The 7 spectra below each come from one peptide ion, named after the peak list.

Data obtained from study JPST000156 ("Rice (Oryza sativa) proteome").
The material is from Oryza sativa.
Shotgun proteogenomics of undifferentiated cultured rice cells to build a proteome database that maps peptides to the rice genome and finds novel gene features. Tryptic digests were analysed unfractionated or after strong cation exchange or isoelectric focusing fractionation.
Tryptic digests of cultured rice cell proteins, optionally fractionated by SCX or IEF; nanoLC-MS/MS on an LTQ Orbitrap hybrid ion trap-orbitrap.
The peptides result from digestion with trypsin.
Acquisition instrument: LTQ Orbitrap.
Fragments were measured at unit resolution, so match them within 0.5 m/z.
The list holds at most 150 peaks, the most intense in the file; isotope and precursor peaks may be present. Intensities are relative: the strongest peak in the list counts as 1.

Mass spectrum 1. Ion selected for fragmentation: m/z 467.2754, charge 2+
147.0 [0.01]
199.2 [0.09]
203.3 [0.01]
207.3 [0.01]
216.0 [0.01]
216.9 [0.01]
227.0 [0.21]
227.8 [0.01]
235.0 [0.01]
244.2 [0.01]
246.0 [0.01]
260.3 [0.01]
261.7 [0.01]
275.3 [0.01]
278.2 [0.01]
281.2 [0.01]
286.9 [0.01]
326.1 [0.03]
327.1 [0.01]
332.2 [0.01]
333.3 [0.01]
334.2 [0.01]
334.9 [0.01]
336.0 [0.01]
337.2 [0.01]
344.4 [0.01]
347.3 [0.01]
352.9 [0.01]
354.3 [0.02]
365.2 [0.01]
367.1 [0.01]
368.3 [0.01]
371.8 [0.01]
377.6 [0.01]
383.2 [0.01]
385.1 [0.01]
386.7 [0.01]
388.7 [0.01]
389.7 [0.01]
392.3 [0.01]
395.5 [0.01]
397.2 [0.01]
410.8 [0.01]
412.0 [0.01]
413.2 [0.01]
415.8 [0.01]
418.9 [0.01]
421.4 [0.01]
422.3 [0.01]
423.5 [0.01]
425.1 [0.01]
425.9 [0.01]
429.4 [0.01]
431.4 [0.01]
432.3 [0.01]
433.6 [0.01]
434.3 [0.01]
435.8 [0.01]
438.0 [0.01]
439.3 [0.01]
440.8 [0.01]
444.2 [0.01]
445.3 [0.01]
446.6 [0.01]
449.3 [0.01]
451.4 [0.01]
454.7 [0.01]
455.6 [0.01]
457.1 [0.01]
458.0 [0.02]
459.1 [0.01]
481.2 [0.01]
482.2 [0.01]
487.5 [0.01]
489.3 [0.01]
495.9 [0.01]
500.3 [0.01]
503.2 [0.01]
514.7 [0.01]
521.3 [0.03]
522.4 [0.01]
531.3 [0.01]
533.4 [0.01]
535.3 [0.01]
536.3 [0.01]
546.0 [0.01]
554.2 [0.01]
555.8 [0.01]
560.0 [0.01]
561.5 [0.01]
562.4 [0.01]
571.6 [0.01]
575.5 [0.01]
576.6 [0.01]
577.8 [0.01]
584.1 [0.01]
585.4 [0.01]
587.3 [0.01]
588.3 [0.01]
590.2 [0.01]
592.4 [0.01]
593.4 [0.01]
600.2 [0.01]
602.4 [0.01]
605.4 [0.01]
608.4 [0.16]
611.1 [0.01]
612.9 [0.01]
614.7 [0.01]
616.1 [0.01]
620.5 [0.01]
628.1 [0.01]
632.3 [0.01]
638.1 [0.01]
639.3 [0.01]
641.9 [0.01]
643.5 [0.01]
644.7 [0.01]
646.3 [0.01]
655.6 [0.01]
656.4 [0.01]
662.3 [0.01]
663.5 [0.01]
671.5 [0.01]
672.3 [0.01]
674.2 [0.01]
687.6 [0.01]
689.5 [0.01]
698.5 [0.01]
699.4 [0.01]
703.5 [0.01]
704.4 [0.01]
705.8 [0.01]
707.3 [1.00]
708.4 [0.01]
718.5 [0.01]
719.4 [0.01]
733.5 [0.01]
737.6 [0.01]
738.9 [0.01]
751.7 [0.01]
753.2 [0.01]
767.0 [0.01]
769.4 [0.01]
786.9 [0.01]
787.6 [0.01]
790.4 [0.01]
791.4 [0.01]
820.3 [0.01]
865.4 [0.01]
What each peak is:
707.3: y7
227.0: b2
608.4: y6
199.2: a2
521.3: y5
326.1: b3
354.3: y7++
708.4: y7 isotope
522.4: y5 isotope
Best candidate: LIVSSGVMK [very high]
Modified residues: none
Backbone bonds with an ion: 3 of 8

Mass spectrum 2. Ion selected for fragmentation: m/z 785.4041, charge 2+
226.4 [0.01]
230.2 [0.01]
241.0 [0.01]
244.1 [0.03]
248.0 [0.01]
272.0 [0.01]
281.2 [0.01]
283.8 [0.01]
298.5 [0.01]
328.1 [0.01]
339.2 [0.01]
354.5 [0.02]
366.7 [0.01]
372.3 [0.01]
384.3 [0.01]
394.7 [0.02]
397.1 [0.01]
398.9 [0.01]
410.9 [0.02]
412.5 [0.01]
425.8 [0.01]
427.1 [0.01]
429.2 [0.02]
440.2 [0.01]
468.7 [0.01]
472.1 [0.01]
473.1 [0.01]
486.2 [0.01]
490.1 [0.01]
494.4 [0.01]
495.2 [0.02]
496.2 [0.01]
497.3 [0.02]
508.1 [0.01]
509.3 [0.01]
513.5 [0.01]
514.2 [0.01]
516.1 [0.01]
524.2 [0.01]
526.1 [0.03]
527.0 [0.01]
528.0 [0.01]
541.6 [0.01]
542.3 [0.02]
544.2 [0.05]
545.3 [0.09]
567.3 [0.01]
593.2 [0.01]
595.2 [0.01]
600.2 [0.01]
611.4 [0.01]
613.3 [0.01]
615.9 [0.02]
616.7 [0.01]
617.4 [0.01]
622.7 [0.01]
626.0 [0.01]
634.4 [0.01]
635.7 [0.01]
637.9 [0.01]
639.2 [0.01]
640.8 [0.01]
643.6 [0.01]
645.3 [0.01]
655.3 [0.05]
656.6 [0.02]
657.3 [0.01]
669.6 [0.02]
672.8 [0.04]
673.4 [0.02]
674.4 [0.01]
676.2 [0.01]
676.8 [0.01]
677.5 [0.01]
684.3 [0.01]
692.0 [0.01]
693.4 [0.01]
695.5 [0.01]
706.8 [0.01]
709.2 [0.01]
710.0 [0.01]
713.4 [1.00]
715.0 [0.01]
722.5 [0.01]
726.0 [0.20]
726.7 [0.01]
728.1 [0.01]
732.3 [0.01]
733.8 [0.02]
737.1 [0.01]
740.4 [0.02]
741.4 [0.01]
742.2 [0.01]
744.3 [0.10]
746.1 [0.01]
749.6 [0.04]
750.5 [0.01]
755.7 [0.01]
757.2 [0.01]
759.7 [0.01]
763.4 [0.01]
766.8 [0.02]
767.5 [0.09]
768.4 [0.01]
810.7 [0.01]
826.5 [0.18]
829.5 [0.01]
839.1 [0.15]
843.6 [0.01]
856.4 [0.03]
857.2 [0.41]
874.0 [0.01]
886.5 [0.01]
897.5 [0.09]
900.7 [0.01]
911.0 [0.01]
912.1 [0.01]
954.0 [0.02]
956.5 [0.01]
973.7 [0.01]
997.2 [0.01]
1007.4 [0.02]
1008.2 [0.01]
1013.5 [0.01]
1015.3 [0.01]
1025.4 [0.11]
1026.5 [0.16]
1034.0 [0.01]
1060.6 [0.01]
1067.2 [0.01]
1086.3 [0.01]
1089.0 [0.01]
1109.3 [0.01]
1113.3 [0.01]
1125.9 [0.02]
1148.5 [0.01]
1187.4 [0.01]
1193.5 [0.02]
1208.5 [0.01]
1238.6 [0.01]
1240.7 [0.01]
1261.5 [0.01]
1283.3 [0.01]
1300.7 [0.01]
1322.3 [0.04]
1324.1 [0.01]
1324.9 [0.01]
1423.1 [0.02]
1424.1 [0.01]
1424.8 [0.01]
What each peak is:
713.4: y7
857.2: b8
826.5: y8
1026.5: y10
1025.4: b10
744.3: b7
545.3: y5
897.5: y9
544.2: b5
655.3: b6-H2O
526.1: b5-H2O
527.0: b5-H2O isotope
Best candidate: SIEDVEALPAPAETK [very high]
Modified residues: none
Backbone bonds with an ion: 5 of 14

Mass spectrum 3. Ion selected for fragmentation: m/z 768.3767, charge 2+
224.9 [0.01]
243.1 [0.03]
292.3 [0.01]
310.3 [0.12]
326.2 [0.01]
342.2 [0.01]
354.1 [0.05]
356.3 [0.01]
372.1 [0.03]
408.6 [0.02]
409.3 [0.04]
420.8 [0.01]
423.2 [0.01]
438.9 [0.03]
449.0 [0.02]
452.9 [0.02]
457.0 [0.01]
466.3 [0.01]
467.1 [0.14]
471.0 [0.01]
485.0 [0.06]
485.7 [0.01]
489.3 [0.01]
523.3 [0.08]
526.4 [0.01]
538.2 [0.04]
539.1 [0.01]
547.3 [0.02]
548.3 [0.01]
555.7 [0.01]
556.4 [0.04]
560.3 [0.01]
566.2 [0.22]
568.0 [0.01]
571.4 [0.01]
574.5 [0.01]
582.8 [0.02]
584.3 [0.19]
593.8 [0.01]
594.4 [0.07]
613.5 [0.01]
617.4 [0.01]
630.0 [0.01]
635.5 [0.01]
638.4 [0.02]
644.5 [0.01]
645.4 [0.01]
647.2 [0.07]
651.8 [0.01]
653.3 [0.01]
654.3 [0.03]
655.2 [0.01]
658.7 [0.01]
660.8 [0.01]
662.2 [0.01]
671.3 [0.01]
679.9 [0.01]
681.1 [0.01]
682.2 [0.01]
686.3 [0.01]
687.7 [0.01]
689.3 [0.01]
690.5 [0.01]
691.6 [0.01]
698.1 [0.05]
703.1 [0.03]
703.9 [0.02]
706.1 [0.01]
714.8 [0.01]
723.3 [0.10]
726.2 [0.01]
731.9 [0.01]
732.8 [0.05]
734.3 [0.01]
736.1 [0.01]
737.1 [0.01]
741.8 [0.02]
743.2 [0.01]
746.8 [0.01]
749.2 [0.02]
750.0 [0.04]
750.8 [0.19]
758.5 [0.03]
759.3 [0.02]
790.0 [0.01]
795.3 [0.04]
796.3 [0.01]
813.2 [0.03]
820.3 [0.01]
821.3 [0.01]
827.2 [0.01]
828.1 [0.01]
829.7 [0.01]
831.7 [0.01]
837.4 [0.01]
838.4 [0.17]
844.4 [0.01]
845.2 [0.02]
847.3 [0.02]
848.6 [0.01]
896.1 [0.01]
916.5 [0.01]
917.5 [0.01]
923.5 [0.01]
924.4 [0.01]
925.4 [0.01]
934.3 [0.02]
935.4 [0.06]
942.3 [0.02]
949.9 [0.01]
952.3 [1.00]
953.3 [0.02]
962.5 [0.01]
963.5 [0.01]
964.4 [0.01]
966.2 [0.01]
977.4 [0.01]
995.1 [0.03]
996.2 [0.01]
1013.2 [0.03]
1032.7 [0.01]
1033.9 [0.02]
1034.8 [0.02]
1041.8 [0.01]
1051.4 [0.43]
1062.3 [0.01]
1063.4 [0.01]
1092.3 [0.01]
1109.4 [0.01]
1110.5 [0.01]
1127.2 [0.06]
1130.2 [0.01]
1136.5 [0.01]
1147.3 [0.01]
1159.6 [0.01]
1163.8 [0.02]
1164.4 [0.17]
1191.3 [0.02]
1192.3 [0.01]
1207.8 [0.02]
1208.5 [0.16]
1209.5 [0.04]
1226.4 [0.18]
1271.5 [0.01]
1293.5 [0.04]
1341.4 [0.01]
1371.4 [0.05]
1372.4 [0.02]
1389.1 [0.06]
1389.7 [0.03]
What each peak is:
952.3: y8
1051.4: y9
566.2: b5-H2O
584.3: b5
1226.4: b11
838.4: y7
1164.4: y10
1208.5: b11-H2O
467.1: b4-H2O
310.3: y2
723.3: y6
523.3: y4
647.2: y11++
594.4: y5
485.0: b4
1127.2: b10
354.1: b3-H2O
698.1: b6
1293.5: y11
795.3: b7-H2O
409.3: y3
372.1: b3
1013.2: b9
243.1: b2
813.2: b7
703.9: y12++
934.3: y8-H2O
953.3: y8 isotope
796.3: b7-H2O isotope
Best candidate: ELELVNDEANVYK [very high]
Modified residues: none
Backbone bonds with an ion: 11 of 12

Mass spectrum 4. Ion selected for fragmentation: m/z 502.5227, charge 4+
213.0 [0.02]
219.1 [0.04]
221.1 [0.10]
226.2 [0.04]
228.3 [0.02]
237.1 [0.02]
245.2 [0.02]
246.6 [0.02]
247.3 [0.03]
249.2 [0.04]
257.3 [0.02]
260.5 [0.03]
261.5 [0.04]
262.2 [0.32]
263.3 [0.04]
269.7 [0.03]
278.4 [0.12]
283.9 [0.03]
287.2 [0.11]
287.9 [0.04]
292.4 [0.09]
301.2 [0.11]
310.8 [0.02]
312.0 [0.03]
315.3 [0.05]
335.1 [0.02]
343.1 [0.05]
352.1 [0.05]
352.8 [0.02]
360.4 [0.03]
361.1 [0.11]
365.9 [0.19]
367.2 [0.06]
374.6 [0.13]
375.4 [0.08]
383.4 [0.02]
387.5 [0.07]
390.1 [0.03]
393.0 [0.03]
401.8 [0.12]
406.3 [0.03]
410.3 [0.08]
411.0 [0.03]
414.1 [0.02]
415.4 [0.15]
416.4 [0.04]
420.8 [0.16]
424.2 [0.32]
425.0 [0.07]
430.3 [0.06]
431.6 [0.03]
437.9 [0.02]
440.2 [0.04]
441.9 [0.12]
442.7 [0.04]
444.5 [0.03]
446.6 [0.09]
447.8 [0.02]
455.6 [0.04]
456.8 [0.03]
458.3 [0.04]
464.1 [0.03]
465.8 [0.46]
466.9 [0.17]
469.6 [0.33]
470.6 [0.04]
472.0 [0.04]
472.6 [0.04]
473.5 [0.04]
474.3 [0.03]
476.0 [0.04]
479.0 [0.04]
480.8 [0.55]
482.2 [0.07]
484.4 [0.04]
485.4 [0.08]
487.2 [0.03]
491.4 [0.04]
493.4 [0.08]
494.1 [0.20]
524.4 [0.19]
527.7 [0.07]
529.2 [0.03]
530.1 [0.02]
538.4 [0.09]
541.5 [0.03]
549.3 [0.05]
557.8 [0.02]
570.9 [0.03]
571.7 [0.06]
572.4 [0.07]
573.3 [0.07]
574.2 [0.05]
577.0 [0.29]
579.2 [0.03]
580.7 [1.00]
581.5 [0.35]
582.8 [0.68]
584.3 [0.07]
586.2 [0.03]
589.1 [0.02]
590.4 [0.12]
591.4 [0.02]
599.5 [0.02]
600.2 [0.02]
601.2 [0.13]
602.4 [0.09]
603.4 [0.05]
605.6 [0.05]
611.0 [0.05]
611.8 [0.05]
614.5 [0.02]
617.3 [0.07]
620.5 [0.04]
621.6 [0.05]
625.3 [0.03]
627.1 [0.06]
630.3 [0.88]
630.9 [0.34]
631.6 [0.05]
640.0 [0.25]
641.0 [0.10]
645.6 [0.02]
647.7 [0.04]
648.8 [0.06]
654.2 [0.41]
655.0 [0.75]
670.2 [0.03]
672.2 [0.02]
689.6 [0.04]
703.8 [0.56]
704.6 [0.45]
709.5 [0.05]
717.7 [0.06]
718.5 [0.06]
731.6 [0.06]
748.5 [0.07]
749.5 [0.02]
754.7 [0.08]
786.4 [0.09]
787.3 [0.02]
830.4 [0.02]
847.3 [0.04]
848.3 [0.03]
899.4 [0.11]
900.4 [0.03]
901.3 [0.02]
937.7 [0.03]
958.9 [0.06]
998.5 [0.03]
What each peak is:
580.7: y10++
630.3: y11++
582.8: b16+++
703.8: y12++
480.8: b9++
654.2: b12++
469.6: y12+++
262.2: y2
424.2: b8++
524.4: y9++
420.8: y11+++
374.6: b7++
601.2: b6
287.2: y5++
301.2: b6++
538.4: b10++
754.7: y13++
748.5: b7
749.5: b7 isotope
257.3: b2
Best candidate: KKGSVTFVIDC[+57.0215]AKPVDDK [very high]
Modified residues: carbamidomethylation on C11
Backbone bonds with an ion: 10 of 17

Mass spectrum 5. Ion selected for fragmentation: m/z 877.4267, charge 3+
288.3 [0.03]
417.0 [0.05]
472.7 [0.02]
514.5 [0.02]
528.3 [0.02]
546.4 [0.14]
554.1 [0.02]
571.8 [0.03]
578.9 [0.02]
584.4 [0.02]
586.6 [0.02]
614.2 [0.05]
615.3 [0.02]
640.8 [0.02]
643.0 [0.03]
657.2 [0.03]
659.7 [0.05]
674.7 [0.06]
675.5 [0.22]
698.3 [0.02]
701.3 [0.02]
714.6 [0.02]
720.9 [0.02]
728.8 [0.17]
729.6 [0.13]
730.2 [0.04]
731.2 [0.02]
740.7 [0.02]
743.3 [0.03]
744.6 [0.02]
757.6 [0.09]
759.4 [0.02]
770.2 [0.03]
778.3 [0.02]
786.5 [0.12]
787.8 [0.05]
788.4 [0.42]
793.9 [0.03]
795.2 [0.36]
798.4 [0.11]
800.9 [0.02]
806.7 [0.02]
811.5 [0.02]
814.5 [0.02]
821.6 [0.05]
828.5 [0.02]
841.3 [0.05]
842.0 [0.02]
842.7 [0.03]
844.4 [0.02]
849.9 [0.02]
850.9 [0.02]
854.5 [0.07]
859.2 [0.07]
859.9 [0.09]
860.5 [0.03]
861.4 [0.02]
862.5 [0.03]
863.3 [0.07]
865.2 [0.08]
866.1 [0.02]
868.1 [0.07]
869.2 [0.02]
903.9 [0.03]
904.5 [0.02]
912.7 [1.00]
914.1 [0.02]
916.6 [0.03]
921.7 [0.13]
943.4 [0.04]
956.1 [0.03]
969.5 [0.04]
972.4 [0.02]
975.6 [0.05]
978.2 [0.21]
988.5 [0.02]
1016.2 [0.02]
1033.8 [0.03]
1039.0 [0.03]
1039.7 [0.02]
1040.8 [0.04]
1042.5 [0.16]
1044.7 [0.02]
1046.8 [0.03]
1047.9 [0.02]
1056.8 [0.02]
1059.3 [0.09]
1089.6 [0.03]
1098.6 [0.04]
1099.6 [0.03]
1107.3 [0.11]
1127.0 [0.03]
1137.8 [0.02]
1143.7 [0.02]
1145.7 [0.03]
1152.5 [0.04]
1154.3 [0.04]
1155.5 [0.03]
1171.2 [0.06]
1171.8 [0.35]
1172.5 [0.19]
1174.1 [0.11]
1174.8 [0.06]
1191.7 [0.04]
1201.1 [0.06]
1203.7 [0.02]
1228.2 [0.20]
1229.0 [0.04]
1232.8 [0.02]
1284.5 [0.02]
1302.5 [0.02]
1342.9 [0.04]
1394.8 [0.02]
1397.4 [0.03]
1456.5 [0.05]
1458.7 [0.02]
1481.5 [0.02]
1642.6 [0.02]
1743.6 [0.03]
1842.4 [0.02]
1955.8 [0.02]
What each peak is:
912.7: b17-H2O++ or b8
788.4: y6
1171.8: b21++
675.5: y5
1172.5: b10
728.8: b13++
1042.5: b9-NH3
546.4: y4
921.7: b17++
786.5: y14++
1107.3: b20++
757.6: b14++
1059.3: b9
859.9: y15++
1201.1: y21++
1174.8: y10
1152.5: y20++
730.2: y13++
288.3: y2
916.6: y16++
1458.7: y13
988.5: y8
Best candidate: DNPPC[+57.0215]NTLFIGNLGETVIEEELR [very high]
Modified residues: carbamidomethylation on C5
Backbone bonds with an ion: 14 of 22

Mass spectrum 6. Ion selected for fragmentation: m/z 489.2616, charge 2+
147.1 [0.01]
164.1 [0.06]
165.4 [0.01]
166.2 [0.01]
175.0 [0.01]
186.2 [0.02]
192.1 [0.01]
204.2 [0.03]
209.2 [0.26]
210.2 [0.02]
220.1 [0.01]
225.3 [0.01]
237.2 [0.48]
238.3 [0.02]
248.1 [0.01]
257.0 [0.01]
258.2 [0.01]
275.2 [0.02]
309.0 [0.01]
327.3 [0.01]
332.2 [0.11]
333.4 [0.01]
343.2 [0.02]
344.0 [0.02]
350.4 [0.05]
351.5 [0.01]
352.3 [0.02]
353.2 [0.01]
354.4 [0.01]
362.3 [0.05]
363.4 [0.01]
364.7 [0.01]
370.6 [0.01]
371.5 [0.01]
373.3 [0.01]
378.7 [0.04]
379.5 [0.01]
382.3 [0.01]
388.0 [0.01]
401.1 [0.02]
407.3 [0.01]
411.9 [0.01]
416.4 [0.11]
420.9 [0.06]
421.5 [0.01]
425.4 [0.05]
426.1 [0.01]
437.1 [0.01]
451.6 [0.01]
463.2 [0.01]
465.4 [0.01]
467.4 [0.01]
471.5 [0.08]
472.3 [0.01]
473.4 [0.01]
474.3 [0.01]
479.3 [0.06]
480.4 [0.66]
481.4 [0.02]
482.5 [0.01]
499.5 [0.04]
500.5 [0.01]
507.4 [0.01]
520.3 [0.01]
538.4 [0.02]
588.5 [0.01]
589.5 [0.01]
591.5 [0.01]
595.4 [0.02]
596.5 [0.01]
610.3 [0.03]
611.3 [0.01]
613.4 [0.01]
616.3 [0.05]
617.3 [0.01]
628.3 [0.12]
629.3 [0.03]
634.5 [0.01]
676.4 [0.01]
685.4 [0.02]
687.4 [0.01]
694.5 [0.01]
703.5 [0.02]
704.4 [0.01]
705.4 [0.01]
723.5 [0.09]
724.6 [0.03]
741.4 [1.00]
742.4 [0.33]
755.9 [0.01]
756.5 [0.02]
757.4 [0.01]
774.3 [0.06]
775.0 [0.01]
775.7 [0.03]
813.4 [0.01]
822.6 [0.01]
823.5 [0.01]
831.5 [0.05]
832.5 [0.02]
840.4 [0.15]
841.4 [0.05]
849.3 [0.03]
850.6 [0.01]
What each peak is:
741.4: y7
480.4: p-H2O++
237.2: b2
742.4: y7 isotope
209.2: a2
840.4: y8
628.3: y6
332.2: b3-H2O
416.4: b8++
723.5: y7-H2O
420.9: y8++
774.3: b7
479.3: b4
831.5: b8
616.3: b5
841.4: y8 isotope
350.4: b3
724.6: y7-H2O isotope
629.3: y6 isotope
610.3: y6-H2O
204.2: y2
703.5: b6
832.5: b8 isotope
275.2: y3
186.2: y2-H2O
756.5: b7-H2O
757.4: b7-H2O isotope
351.5: b3 isotope
704.4: b6 isotope
617.3: b5 isotope
Best candidate: HVIEHSAGK [very high]
Modified residues: none
Backbone bonds with an ion: 8 of 8

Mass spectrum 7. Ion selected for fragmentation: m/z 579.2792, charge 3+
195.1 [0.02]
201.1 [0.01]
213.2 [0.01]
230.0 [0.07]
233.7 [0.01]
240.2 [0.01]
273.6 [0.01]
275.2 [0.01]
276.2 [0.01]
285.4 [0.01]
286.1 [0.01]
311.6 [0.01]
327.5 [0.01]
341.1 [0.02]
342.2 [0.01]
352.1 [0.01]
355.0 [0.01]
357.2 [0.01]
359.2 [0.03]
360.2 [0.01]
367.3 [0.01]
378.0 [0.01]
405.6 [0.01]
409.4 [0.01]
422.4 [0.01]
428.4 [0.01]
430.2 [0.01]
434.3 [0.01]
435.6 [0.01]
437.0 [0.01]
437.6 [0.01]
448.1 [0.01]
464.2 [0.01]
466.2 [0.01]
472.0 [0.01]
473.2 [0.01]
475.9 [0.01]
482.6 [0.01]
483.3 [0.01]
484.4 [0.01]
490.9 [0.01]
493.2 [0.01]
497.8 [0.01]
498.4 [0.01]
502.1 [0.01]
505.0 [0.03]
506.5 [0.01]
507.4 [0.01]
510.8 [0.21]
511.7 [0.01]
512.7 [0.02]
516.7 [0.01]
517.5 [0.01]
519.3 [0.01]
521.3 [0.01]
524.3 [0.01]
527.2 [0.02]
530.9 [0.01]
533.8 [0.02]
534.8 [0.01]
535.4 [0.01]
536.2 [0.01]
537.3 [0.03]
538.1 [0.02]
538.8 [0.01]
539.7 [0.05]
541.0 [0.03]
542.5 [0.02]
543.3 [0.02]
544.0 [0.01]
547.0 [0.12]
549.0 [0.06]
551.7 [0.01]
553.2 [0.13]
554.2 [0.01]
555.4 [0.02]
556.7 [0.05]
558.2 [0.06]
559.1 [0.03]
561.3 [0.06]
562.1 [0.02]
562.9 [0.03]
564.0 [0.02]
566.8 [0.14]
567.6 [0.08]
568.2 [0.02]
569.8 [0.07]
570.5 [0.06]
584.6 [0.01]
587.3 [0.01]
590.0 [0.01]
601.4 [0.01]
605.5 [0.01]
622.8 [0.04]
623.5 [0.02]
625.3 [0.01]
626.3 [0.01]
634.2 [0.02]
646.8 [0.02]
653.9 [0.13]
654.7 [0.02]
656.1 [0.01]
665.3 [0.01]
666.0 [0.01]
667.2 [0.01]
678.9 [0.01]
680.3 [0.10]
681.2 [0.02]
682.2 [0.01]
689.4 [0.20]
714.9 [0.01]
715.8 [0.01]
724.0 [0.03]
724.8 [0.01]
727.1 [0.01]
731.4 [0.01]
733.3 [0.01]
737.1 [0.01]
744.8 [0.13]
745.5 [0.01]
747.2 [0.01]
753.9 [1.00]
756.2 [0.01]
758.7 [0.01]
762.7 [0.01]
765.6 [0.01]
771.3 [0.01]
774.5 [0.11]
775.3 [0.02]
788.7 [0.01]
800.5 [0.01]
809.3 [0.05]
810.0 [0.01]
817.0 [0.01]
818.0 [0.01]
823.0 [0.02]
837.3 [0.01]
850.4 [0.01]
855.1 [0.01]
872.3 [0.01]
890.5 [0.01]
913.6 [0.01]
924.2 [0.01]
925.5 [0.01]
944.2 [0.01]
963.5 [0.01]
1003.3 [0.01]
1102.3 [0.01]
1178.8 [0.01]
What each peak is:
753.9: y15++
689.4: y14++
653.9: y13++
744.8: y15-H2O++
680.3: y14-H2O++
230.0: b2
558.2: b6
359.2: b3
537.3: y10-H2O++
634.2: y5
360.2: b3 isotope
Best candidate: TQEAGASSSALVEDDKK [very high]
Modified residues: none
Backbone bonds with an ion: 5 of 16